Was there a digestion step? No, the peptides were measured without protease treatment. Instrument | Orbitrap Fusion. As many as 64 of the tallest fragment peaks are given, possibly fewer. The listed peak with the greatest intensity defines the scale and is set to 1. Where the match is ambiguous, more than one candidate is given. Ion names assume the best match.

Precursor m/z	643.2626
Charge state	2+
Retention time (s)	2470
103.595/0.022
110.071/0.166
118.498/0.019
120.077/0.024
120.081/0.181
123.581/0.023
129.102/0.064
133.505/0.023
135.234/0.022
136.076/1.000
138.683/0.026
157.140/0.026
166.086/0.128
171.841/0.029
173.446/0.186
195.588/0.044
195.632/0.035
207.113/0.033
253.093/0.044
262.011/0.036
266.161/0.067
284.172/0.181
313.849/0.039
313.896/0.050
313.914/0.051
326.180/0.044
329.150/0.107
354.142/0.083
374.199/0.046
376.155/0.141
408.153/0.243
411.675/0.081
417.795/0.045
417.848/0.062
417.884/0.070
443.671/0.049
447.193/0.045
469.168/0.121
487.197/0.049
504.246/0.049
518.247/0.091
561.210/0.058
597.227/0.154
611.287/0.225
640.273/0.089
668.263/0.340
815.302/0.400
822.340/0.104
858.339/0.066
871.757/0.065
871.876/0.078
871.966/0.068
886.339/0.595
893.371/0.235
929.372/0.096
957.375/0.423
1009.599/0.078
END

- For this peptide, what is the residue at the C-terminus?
  F, phenylalanine.

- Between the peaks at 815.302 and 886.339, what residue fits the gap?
  The gap amounts to 71.037; the matching residue is alanine (A) at residue mass 71.037.

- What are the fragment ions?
  166.086: y1 +F, 329.150: y2 +Y, 354.142: b3 +SEH, 469.168: b4 +D, 597.227: b5 +Q, 668.263: b6 +A, 815.302: b7 +M(ox), 408.153: b7++, 886.339: b8 +A, 443.671: b8++, 957.375: b9 +A, 822.340: b8-CH4SO, 893.371: b9-CH4SO, 640.273: a6, 858.339: a8, 253.093: int. HD, 110.071: imm(H), 120.081: imm(F), 136.076: imm(Y)

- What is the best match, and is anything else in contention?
  SEHDQAM(ox)AAYF (firm, 99%)